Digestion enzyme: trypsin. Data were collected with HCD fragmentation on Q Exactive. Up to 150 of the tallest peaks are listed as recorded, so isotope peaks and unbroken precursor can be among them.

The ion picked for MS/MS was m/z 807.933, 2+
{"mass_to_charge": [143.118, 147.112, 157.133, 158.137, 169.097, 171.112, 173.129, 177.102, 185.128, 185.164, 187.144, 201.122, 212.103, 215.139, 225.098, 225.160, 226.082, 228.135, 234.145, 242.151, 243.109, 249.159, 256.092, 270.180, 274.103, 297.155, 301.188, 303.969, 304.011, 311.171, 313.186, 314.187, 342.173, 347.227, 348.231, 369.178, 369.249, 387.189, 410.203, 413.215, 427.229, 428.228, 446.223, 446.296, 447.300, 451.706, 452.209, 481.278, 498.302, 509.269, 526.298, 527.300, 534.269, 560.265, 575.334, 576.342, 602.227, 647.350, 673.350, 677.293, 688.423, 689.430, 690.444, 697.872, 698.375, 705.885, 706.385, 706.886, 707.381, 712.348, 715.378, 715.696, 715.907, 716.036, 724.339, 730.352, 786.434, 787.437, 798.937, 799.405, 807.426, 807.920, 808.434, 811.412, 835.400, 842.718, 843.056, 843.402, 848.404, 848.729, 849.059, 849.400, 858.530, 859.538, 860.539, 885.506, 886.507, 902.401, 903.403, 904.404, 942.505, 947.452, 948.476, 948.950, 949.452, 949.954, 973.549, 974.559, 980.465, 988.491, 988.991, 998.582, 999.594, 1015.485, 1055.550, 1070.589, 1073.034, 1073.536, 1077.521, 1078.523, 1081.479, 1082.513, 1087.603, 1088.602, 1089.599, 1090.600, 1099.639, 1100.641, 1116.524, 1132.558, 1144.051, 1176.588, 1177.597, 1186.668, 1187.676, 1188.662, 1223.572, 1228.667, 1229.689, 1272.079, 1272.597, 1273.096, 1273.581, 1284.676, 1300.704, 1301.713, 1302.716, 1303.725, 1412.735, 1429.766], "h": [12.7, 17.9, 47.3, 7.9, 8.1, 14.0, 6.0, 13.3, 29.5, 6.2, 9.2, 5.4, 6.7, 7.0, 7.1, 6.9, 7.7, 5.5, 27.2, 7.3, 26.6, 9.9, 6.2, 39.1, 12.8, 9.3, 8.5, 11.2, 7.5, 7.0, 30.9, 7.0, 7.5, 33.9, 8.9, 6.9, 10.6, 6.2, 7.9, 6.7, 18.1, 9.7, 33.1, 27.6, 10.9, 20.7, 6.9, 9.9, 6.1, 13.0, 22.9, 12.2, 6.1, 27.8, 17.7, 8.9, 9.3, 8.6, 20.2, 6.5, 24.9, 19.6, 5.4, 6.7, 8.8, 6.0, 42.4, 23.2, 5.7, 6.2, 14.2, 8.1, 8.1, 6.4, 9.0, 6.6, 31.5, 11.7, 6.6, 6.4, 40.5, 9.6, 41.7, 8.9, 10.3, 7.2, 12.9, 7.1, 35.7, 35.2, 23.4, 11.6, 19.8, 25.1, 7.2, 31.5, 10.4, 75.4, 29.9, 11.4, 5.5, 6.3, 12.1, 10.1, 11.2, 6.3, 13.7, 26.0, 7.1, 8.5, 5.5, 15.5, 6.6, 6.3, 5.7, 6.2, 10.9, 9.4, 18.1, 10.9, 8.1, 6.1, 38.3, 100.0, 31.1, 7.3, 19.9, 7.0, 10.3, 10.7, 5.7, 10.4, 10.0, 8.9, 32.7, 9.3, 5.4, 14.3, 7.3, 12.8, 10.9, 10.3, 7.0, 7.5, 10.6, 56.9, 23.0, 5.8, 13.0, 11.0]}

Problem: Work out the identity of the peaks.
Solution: 147.112 y1 +K, 446.223 y4 +PSD, 560.265 y5 +N, 673.350 y6 +L, 786.434 y7 +L, 885.506 y8 +V, 998.582 y9 +L, 1099.639 y10 +T, 1228.667 y11 +E, 274.103 b3 +GDT, 387.189 b4 +L, 730.352 b7 +ETL, 942.505 b9 +VL, 256.092 b3-H2O, 369.178 b4-H2O, 712.348 b7-H2O, 811.412 b8-H2O, 798.937 prec-H2O²⁺, 799.405 prec-NH3²⁺, 787.437 y7 13C, 886.507 y8 13C, 1100.641 y10 13C

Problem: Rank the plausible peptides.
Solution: GDTLETLVLLNPSDK (0.99)
Likely co-fragmented peptide: AIQNVNDGILEVLSK (2+), giving 185.128 b2, 234.145 y2, 313.186 b3, 347.227 y3, 427.229 b4, 446.296 y4, 526.298 b5, 575.334 y5, 688.423 y6, 858.530 y8, 973.549 y9, 1087.603 y10, 1186.668 y11, 1300.704 y12